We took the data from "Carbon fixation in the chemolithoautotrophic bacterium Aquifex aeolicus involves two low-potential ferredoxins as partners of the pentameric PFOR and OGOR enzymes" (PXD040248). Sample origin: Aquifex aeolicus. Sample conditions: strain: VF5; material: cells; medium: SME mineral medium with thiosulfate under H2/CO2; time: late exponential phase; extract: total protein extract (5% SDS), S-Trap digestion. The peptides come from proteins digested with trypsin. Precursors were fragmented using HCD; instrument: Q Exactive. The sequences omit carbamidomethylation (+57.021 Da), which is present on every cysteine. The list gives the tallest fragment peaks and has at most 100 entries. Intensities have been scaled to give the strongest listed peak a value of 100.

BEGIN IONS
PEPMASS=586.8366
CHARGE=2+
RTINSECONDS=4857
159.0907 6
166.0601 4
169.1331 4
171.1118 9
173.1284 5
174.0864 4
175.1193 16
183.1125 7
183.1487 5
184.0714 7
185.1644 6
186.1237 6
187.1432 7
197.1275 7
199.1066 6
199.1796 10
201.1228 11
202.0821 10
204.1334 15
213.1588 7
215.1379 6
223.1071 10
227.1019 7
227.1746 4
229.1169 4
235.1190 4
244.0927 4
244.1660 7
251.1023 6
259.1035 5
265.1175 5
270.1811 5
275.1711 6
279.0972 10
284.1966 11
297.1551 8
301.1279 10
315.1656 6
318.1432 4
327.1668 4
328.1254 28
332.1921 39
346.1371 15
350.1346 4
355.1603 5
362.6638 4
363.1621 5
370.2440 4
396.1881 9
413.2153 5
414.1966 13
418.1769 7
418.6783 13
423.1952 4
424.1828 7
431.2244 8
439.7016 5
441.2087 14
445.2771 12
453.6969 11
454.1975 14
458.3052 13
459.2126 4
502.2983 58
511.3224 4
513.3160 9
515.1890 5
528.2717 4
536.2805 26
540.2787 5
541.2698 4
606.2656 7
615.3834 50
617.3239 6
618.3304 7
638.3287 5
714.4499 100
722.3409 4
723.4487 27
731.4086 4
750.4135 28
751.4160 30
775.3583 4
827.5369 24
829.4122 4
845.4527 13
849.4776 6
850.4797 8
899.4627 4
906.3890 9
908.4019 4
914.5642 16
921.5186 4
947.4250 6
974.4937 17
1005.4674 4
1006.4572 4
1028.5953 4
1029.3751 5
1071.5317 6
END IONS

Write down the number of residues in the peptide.
Residues: 13.

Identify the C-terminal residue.
K, that is, lysine.

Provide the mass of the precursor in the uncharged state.
Using (m/z − 1.00728) × 2, the mass is 1171.659 Da.

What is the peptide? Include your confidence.
  GSNSIVIGIGAGK | 0.99

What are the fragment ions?
186.1237 (y2-H2O), 204.1334 (y2), 259.1035 (b3), 270.1811 (internal VIG), 275.1711 (y3), 284.1966 (internal IGI), 315.1656 (y4-NH3), 318.1432 (a4), 328.1254 (b4-H2O), 332.1921 (y4), 346.1371 (b4), 431.2244 (a5), 441.2087 (b5-H2O), 445.2771 (y5), 459.2126 (b5), 502.2983 (y6), 540.2787 (b6-H2O), 615.3834 (y7), 714.4499 (y8), 827.5369 (y9), 914.5642 (y10)
Likely interfering peptide: YHPHGDQAVYEALVR/3 at m/z 585.63, with 175.1193 (y1), 301.1279 (b2), 458.3052 (y4), 750.4135 (y6), 849.4776 (y7), 906.3890 (b8)